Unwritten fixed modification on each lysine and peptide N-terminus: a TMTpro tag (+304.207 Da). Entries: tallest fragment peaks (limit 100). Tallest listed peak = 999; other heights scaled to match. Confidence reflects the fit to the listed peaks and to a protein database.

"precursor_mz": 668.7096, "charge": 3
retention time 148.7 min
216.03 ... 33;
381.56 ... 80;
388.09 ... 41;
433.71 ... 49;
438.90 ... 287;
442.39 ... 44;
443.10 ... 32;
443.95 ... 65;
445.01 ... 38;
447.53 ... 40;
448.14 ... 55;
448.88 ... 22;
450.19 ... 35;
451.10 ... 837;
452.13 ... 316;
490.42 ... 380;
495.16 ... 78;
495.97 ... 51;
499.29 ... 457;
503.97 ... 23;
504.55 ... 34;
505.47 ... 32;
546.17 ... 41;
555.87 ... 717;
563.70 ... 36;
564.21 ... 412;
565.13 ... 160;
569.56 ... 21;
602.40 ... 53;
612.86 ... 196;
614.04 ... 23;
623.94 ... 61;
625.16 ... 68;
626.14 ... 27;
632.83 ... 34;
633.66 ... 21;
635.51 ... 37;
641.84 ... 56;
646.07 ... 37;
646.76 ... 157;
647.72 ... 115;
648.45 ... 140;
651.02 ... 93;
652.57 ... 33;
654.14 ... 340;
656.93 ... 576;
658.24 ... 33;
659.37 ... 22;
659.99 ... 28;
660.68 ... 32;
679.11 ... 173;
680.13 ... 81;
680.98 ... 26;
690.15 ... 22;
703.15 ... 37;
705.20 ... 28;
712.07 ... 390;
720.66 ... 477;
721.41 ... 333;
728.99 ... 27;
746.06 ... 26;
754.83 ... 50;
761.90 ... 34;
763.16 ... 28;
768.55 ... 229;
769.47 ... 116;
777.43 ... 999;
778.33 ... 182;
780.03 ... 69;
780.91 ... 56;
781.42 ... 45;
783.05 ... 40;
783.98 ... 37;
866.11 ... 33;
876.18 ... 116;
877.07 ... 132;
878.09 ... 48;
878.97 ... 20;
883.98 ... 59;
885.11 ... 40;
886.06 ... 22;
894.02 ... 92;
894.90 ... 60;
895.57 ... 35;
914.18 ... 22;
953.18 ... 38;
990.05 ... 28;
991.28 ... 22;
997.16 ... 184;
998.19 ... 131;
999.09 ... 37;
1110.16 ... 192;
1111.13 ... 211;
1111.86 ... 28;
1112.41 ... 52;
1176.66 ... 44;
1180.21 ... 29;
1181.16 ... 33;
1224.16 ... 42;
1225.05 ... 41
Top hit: EGYETLLNTDLK
Confidence in the match: confident, 99%
PTMs: only the fixed ones
Calculated mass: 2003.1072 Da
Mass error: -0.1 ppm
Share of listed intensity explained: 50%
Cleavages seen: 8 of 11
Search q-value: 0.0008
Measured neutral mass: 2003.107 Da
Order taken from the database: E1-Y3, T5-L6
Assigned peaks: 451.10 -> y1; 452.13 -> y1 M+1; 499.29 -> b6²⁺; 555.87 -> b7²⁺; 564.21 -> y2; 565.13 -> y2 M+1; 612.86 -> b8²⁺; 654.14 -> b3; 679.11 -> y3; 680.13 -> y3 M+1; 720.66 -> b10²⁺; 777.43 -> b11²⁺; 783.05 -> b4; 876.18 -> y5-H2O; 894.02 -> y5; 894.90 -> y5 M+1; 997.16 -> b6; 998.19 -> b6 M+1; 1110.16 -> b7

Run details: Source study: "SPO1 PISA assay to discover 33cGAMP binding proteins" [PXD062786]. The specimen is from Bacillus phage SPO1. Conditions of this sample: material: phage-infected cell lysate; extract: soluble protein after heat treatment (PISA); multiplexed conditions: buffer control, 3′3′-cGAMP 200 µM, 3′3′-cGG 200 µM; heat gradient 48–58 °C. The digestion used trypsin. Instrument = Orbitrap Eclipse; fragmentation = CID. Fragment masses are of low resolution, good to about 0.5 m/z.